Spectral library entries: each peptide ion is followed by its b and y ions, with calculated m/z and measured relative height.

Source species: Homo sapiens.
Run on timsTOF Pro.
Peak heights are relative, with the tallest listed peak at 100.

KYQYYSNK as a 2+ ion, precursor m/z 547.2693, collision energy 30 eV
583.287 65 b4
674.314 55 y5
746.351 45 b5
802.373 95 y6
947.426 46 b7
965.436 100 y7

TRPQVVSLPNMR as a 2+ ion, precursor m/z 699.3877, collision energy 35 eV
483.267 53 b4
517.255 85 y4
630.339 59 y5
717.371 60 y6
768.436 75 b7
816.440 100 y7
881.520 84 b8
1140.619 100 y10

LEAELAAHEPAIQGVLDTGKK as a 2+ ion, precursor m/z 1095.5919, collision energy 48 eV
314.171 100 b3
433.277 54 y4
661.388 61 y6
835.431 60 b8
1226.710 22 y12

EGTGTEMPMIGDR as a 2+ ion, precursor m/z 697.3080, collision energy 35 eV
345.140 44 b4
575.231 32 b6
688.345 100 y6
819.385 32 y7
948.428 26 y8
1106.497 25 y10